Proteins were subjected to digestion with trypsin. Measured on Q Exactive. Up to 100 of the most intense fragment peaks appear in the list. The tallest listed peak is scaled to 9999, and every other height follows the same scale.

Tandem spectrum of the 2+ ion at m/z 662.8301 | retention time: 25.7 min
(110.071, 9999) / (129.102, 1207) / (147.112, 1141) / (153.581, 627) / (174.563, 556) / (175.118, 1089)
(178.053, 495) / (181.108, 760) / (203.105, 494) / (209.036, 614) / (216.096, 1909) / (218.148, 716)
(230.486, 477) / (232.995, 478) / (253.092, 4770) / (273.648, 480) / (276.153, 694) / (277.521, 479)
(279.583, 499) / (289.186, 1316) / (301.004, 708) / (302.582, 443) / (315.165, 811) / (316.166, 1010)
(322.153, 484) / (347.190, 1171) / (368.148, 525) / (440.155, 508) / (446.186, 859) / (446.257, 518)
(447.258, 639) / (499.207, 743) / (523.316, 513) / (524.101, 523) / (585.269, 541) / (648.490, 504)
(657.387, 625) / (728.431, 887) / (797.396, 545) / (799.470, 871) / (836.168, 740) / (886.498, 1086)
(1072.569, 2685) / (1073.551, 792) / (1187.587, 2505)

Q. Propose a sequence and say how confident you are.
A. {"HDGESAAVAQAIR": "secure"}

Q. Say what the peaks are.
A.
mz,ion
110.071,Imm-H
175.118,y(1)
253.092,b(2)
657.387,y(6)
728.431,y(7)
799.470,y(8)
886.498,y(9)
1072.569,y(11)
1187.587,y(12)

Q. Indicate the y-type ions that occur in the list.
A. y1, y6, y7, y8, y9, y11 and y12.

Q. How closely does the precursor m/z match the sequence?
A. Expected m/z 662.8338; deviation -5.6 ppm.

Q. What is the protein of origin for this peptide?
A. Glycine--tRNA ligase beta subunit (glyS, A0A0K2GG37), residues 454 to 466.

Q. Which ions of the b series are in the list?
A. b2.